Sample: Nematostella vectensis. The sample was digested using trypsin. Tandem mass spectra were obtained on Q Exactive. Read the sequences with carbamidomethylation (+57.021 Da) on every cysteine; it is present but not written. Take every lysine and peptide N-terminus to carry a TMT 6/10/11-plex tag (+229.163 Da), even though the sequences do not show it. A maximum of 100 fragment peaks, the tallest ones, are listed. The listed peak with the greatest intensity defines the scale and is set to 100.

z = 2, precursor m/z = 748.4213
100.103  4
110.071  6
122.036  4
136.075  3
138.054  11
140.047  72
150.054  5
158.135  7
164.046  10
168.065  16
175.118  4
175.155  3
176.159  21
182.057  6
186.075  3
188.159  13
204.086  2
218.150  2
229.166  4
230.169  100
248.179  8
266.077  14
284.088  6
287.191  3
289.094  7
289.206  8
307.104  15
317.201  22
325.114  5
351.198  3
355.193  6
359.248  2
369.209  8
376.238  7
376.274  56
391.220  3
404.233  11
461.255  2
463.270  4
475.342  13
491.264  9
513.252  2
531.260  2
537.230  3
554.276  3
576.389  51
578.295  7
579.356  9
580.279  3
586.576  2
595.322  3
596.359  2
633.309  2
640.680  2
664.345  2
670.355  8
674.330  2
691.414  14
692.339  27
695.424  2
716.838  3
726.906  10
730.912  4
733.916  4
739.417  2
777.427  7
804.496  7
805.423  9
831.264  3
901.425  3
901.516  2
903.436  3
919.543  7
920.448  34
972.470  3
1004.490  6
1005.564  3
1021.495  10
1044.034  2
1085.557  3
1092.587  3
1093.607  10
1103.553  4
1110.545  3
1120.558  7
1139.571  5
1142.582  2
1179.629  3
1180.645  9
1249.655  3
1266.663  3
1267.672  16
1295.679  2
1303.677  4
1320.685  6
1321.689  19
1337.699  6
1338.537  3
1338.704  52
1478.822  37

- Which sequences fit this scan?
  * SSSSNIDTVK (99%)

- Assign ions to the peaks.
  y1 +K at 376.274, y2 +V at 475.342, y3 +T at 576.389, y4 +D at 691.414, y5 +I at 804.496, y7 +SN at 1005.564, y9 +SS at 1179.629, b1 +S at 317.201, b2 +S at 404.233, b3 +S at 491.264, b4 +S at 578.295, b5 +N at 692.339, b6 +I at 805.423, b7 +D at 920.448, b8 +T at 1021.495, b9 +V at 1120.558, y1-NH3 at 359.248, y6-NH3 at 901.516, b5-H2O at 674.330, a1 at 289.206, a2 at 376.238, a3 at 463.270, a5 at 664.345, a6 at 777.427, p-H2O++ at 739.417, intact tag at 230.169

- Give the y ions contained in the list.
  y1, y2, y3, y4, y5, y7 and y9.

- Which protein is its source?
  VWFA domain-containing protein (NEMVEDRAFT_v1g207953, A7S7E3), residues 6385 to 6394.

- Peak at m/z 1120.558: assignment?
  The annotation at m/z 1120.558 is b9, which stands for the first 9 residues (SSSSNIDTV), charge 1+.